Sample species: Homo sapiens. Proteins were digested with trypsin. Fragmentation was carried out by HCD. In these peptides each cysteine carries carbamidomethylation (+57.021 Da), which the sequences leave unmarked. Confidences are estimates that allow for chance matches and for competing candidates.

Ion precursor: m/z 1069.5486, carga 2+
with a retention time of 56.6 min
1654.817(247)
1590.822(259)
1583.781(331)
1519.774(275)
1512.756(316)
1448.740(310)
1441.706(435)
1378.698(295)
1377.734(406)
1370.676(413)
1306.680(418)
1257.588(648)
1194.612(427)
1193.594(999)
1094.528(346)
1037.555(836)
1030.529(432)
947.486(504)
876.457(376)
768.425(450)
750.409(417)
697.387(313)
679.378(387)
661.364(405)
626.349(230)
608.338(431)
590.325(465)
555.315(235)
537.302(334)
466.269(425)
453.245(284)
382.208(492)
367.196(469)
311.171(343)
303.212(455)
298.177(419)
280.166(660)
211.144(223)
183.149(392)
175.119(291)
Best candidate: SPISVAAAAIYM[Oxidation]ASQASAEKR, probability 99%
Elemental formula: C91H152N26O31S; Bonds covered: 14 of 20; Stretches of unproven order: S1-I3, S4-V5, S14-Q15, S17-E19
Annotation:
y1 175.119
y2 303.212
y5 590.325
y6 661.364
y8 876.457
y9 947.486
y10 1094.528
y11 1257.588
y12 1370.676
y13 1441.706
y14 1512.756
y15 1583.781
y16 1654.817
b3 298.177
b6 555.315
b7 626.349
b8 697.387
b9 768.425
y10-CH4SO 1030.529
y11-CH4SO 1193.594
y12-CH4SO 1306.680
y14-CH4SO 1448.740
y16-CH4SO 1590.822
b3-H2O 280.166
b4-H2O 367.196
b5-H2O 466.269
b6-H2O 537.302
b7-H2O 608.338
b8-H2O 679.378
b9-H2O 750.409
prec-CH4SO^2 1037.555
int. PI-CO 183.149
int. PI 211.144